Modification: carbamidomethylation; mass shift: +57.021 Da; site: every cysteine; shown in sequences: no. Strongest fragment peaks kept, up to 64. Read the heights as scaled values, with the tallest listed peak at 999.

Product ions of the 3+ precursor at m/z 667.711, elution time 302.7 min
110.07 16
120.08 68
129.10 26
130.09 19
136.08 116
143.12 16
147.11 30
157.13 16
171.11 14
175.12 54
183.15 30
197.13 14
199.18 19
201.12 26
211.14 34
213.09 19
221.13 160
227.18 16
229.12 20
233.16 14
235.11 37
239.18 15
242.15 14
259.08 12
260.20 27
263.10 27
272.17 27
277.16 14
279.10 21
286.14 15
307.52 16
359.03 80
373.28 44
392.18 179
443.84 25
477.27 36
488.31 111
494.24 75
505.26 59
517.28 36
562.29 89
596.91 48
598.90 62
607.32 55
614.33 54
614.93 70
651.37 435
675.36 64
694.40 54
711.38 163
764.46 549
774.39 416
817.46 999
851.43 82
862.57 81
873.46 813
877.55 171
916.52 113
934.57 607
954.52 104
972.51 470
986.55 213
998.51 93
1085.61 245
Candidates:
1. HPVVEPDVVLVPLLGFDR (very strong)
Calculated mass: 2000.1095 Da
Backbone bonds with an ion: 9 of 17
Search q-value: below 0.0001
Measured neutral mass: 2000.111 Da
Order not shown by the fragments: H1-E5, P6-D7, P12-L13, G15-D17
Peak identities:
110.07 16 imm. H
120.08 68 imm. F
129.10 26 unknown
130.09 19 unknown
136.08 116 unknown
143.12 16 internal LG-CO
147.11 30 unknown
157.13 16 unknown
171.11 14 internal LG
175.12 54 y1
183.15 30 internal PL-CO
197.13 14 internal PV
199.18 19 internal LL-CO
201.12 26 internal VE-CO
211.14 34 internal PL
213.09 19 internal PD
221.13 160 unknown
227.18 16 internal LL
229.12 20 internal VE
233.16 14 unknown
235.11 37 internal FD-CO
239.18 15 unknown
242.15 14 unknown
259.08 12 unknown
260.20 27 unknown
263.10 27 internal FD
272.17 27 unknown
277.16 14 unknown
279.10 21 unknown
286.14 15 unknown
307.52 16 unknown
359.03 80 unknown
373.28 44 unknown
392.18 179 unknown
443.84 25 unknown
477.27 36 unknown
488.31 111 unknown
494.24 75 y4
505.26 59 unknown
517.28 36 unknown
562.29 89 b5
596.91 48 unknown
598.90 62 unknown
607.32 55 y5
614.33 54 unknown
614.93 70 unknown
651.37 435 unknown
675.36 64 unknown
694.40 54 unknown
711.38 163 unknown
764.46 549 unknown
774.39 416 b7
817.46 999 y7
851.43 82 unknown
862.57 81 unknown
873.46 813 b8
877.55 171 unknown
916.52 113 y8
934.57 607 unknown
954.52 104 b9-H2O
972.51 470 b9
986.55 213 unknown
998.51 93 unknown
1085.61 245 b10
Likely interfering peptide: TFTTEM[Oxidation]SSYGLLYDLLK, 3+, precursor 666.67. Ions: y1 147.11, y2 260.20, y3 373.28, y4 488.31, y5 651.37, y6 764.46, y7 877.55, y8 934.57

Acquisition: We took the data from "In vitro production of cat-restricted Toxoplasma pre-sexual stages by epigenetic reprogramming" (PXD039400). The study's record names Homo sapiens and Toxoplasma gondii RH. Conditions of this sample: strain: RH AP2XII-1 mAID / AP2XI-2 mAID; material: infected human foreskin fibroblast cells; genotype: AP2XII-1 and AP2XI-2 conditional double knockdown (auxin-inducible degron); treatment: indole-3-acetic acid (AP2 depletion); time: 48 h; medium: DMEM with 10% fetal bovine serum. Enzyme used for proteolysis: trypsin. The peptides were measured on Q Exactive HF.